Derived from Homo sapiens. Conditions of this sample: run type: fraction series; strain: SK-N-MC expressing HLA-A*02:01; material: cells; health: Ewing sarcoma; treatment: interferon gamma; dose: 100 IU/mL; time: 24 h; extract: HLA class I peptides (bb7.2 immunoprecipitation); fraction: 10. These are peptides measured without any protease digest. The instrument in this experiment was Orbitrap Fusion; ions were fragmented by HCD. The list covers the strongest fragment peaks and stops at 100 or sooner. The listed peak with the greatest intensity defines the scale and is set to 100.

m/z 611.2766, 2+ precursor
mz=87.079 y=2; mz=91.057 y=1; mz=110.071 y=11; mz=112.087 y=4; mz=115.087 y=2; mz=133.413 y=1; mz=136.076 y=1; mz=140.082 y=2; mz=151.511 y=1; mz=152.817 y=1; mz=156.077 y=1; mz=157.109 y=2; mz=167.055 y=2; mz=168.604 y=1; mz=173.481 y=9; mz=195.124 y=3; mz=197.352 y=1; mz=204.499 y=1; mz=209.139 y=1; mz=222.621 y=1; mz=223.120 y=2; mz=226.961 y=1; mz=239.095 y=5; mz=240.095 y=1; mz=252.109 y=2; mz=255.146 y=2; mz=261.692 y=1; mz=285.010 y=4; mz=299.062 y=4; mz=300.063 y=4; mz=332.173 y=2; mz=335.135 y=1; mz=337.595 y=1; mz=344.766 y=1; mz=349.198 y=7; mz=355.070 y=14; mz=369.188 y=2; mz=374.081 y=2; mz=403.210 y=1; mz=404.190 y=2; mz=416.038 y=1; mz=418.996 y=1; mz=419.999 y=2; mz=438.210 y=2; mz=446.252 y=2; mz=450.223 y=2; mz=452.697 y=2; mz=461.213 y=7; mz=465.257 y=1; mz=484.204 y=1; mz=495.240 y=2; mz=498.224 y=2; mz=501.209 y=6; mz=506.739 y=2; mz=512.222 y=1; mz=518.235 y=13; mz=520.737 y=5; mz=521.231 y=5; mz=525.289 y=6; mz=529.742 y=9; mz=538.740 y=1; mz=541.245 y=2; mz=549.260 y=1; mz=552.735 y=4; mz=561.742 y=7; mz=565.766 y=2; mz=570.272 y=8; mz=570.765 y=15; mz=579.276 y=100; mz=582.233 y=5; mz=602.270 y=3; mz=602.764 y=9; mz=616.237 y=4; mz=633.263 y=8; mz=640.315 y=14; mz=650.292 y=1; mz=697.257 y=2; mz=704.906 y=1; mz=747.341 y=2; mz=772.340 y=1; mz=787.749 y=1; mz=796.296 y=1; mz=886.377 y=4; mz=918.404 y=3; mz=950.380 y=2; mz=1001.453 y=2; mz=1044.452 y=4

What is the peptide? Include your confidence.
RM[Oxidation]YDDRNHV, probability 0.99

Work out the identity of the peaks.
| m/z | ion |
|---|---|
| 110.071 | imm. H |
| 112.087 | imm. R-NH3 |
| 136.076 | imm. Y |
| 255.146 | y2 |
| 369.188 | y3 |
| 403.210 | b3-CH4SO |
| 484.204 | b7++ |
| 518.235 | b4-CH4SO |
| 525.289 | y4 |
| 552.735 | b8++ |
| 579.276 | precursor-CH4SO++ |
| 582.233 | b4 |
| 602.270 | precursor-H2O++ |
| 602.764 | precursor-NH3++ |
| 633.263 | b5-CH4SO |
| 640.315 | y5 |
| 697.257 | b5 |
| 918.404 | y7 |
| 950.380 | b7-NH3 |

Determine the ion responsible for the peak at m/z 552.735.
Peak m/z 552.735 -> b8++: the first 8 residues (RMYDDRNH), charge 2+.

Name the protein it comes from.
Cyclin-D-binding Myb-like transcription factor 1 (DMTF1, Q9Y222), residues 216 to 224.